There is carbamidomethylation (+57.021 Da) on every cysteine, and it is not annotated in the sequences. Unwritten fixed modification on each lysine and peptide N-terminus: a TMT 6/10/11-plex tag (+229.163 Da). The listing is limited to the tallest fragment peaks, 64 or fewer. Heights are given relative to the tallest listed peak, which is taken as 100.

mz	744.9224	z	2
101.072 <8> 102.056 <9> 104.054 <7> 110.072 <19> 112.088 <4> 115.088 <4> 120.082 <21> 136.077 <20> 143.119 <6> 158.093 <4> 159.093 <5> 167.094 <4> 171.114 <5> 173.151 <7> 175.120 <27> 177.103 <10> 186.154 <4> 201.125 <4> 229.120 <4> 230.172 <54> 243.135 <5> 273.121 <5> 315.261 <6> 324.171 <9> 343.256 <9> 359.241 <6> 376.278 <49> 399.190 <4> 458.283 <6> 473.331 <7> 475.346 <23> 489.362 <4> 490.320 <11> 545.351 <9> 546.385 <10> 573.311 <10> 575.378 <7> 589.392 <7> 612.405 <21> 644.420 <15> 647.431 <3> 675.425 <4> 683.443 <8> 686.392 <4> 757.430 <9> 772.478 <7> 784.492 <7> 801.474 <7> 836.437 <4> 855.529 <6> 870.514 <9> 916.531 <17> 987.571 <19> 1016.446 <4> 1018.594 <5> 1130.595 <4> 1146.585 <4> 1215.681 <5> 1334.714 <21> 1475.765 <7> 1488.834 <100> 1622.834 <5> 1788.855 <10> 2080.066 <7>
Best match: LDDLALMEALR
Assignment confidence: high
Other possibilities: none
Modifications: only the fixed ones
Elemental formula: C62[13C]4H114N15[15N]O20S
Theoretical neutral mass: 1487.8221 Da
Error: +5.5 ppm
Explained intensity: 40%
Bonds covered: 8 of 10
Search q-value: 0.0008
Observed mass: 1487.830 Da
Residues whose order the peaks leave open: M7-E8, A9-L10
Matched peaks: prec 1488.83, cleaved tag 230.17, y1 175.12, y8 916.53, b3 573.31, b1 343.26, b6 870.51, b5 757.43, imm. E 102.06, imm. M 104.05, a1 315.26, b2 458.28, y3 359.24, y10 1146.59, y1-17 158.09, imm. R-17 112.09, b4 686.39, b8 1130.60

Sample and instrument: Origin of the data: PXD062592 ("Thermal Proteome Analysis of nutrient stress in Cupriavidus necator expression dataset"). Organism: Cupriavidus necator H16. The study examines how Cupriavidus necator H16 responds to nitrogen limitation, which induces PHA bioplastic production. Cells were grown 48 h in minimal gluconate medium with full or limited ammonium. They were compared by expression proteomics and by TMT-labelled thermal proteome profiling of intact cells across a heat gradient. Recorded for this sample: strain: H16; material: cells. Proteins were digested with trypsin. Measurements were performed with Q Exactive as the instrument. Charge deconvolution was applied to those fragments whose charge was readable.